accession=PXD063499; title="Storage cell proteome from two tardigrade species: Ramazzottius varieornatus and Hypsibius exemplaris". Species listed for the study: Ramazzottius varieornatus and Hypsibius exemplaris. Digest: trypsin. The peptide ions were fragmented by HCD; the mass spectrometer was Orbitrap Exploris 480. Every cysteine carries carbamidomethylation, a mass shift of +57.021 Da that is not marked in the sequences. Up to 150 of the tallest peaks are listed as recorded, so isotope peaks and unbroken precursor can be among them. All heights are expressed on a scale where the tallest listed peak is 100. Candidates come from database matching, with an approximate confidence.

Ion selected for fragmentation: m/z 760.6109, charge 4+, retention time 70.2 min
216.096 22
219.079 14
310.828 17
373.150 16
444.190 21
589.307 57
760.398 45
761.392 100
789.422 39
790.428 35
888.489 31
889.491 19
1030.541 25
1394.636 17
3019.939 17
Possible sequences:
1) NEGDASAAAAAAADHSGVAPQM(+15.99)AAVSLGAGQTR: low, 60%
Precursor neutral mass: 3038.414 Da
Peak labels: 216.096 = a2, 219.079 = int M(+15.99)A, 444.190 = int APQM(+15.99), 589.307 = y6, 789.422 = y8, 790.428 = y8 isotope, 888.489 = y9, 889.491 = y9 isotope